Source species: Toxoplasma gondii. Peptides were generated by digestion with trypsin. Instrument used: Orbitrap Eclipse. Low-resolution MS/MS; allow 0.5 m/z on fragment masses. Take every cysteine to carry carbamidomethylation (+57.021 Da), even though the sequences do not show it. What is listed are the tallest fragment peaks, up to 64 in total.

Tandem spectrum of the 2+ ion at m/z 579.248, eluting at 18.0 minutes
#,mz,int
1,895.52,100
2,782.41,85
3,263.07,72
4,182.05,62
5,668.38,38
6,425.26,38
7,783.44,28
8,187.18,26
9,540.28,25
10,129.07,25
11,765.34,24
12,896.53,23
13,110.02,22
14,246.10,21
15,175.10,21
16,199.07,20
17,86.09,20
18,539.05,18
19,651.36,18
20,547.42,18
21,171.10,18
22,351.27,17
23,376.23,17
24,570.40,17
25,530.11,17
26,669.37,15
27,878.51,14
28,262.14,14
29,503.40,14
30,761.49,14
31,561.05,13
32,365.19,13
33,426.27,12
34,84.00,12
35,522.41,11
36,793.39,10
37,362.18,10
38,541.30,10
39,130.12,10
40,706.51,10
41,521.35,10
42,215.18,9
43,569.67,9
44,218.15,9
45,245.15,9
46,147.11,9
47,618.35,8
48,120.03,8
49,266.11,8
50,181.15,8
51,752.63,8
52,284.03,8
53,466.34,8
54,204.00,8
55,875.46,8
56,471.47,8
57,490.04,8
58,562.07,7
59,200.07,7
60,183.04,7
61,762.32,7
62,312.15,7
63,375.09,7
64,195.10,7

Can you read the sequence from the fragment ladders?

Neutral precursor mass: 1156.481 Da, from m/z 579.248 at charge 2+.

y series, read from the C-terminus, starting from water plus a proton (19.018):
y1 175.10: +156.08 = R
y2 262.14: +87.04 = S
y3 425.26: +163.12 = Y
y4 540.28: +115.02 = D
y5 668.38: +128.10 = K/Q
y6 782.41: +114.03 = N
y7 895.52: +113.11 = L/I
Delta mass, final y ion to intact peptide (MH+): 261.97 = a gap, perhaps D + F, or D + M(+15.99), or M + M, or V + Y

b ions in order from the N-terminus, measured from a proton (1.007):
b2 263.07: +262.06 = a gap, perhaps D + F, or D + M(+15.99), or M + M, or V + Y
b3 376.23: +113.16 = L/I
b5 618.35: +242.12 = a gap, perhaps E + L/I, or K/Q + N

So far the sequence reads [gap 262.06]LN(K/Q)DYSR, with masses in place of the unread parts. Any L could be I.

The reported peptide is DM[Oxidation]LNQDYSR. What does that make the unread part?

The gap of 262.06 is DM[Oxidation], calculated 262.062.
Its calculated mass is 1156.482 Da, and the precursor gives 1156.481.

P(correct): 0.99
Ion assignments: 86.09 = immonium L/I, 175.10 = y1, 245.15 = b2-H2O or y2-NH3, 262.14 = y2, 263.07 = b2, 376.23 = b3, 425.26 = y3, 426.27 = y3 isotope, 540.28 = y4, 541.30 = y4 isotope, 570.40 = p-H2O^2, 618.35 = b5, 651.36 = y5-NH3, 668.38 = y5, 669.37 = y5 isotope, 765.34 = y6-NH3, 782.41 = y6, 783.44 = y6 isotope, 895.52 = y7, 896.53 = y7 isotope